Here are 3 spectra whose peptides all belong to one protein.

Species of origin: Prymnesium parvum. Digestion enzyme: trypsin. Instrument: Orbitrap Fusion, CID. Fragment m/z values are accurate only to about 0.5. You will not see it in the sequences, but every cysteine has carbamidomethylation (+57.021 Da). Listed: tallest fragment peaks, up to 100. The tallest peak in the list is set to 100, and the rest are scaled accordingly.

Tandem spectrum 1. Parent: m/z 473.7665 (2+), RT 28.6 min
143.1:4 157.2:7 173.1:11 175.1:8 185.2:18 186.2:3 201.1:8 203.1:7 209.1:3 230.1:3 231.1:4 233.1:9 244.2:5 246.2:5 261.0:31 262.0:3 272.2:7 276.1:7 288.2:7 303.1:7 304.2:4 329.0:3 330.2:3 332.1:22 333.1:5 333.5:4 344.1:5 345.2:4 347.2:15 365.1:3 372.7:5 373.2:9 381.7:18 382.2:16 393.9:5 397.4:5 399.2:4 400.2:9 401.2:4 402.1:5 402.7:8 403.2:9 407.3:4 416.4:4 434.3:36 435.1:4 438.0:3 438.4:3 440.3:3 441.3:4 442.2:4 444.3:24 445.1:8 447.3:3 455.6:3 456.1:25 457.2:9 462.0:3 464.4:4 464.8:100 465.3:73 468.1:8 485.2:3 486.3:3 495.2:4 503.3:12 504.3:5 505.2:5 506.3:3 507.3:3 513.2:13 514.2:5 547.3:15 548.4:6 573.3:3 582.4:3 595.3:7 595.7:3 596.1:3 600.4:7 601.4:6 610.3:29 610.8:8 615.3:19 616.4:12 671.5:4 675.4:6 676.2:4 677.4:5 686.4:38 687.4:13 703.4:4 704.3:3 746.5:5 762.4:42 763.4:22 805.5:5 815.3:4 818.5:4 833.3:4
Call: LASQLSATR
Certainty: high, 99%
Peaks accounted for: precursor-H2O(2+) 464.8, y7 762.4, y4 434.3, y7 iso1 763.4, b2 185.2, y7(2+) 381.7, b4-H2O 382.2, y3 347.2, y5 547.3, b5 513.2, b4 400.2, y1 175.1, b3 272.2, b6 600.4, y2 276.1, y6 675.4, y5 iso1 548.4, b5 iso1 514.2, a3 244.2, y8 833.3, y4 iso1 435.1

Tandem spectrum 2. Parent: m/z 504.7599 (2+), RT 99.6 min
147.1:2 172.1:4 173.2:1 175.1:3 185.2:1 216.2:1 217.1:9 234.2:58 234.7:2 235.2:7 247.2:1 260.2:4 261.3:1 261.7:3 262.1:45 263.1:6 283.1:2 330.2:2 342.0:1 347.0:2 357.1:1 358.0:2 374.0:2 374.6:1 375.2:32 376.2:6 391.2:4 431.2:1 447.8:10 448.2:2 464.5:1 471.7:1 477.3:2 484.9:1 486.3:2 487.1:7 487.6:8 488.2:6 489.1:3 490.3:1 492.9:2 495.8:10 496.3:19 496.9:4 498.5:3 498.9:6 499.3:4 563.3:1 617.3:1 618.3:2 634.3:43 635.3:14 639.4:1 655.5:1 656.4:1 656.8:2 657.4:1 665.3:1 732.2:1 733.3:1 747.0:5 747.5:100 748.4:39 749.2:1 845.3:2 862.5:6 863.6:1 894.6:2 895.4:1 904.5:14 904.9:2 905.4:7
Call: NFIQDMLK
Certainty: high, 99%
Peaks accounted for: y6 747.5, a2 234.2, b2 262.1, y5 634.3, y6 iso1 748.4, b3 375.2, y5 iso1 635.3, precursor-H2O(2+) 495.8, y7(2+) 447.8, b3 iso1 376.2, b7 862.5, y2 260.2, y3 391.2, b3-NH3 358.0, b7-NH3 845.3, b7 iso1 863.6

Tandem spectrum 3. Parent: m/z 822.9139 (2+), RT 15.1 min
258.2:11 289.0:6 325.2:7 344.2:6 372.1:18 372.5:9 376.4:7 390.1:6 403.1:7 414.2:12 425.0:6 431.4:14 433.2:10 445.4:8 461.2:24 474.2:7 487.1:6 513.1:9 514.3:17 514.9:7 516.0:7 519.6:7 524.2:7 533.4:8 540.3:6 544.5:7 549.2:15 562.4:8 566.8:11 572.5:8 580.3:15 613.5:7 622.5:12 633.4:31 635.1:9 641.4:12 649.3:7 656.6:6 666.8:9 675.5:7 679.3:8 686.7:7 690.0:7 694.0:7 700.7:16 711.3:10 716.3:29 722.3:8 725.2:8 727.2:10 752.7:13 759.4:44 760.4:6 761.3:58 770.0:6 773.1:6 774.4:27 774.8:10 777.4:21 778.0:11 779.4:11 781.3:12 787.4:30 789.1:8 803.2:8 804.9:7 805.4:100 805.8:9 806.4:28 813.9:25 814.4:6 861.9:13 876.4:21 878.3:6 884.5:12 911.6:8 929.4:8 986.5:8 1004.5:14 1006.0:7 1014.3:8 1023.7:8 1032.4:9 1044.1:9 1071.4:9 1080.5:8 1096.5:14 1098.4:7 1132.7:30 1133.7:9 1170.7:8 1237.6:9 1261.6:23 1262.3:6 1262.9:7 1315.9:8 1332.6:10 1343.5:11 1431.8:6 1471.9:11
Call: AAAVAEQQDQATASKR
Certainty: high, 99%
Peaks accounted for: y7 761.3, y6 633.4, y10 1132.7, y15(2+) 787.4, precursor-H2O(2+) 813.9, y4 461.2, y11 1261.6, y8 876.4, y9 1004.5, b7 641.4, b9 884.5, y10(2+) 566.8, y12 1332.6, b6 513.1, y12(2+) 666.8, y10 iso1 1133.7, b13-H2O 1237.6, y9-H2O 986.5, y5 562.4, y5-H2O 544.5, a7 613.5, y13 1431.8, y3 390.1

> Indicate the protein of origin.
Uncharacterized protein (AB1Y20_001093, A0AB34JCY3).

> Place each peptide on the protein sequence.
AAAVAEQQDQATASKR (734-749), NFIQDMLK (1045-1052), LASQLSATR (1180-1188).

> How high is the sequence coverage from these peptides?
2% of the sequence (33 out of 1360 residues).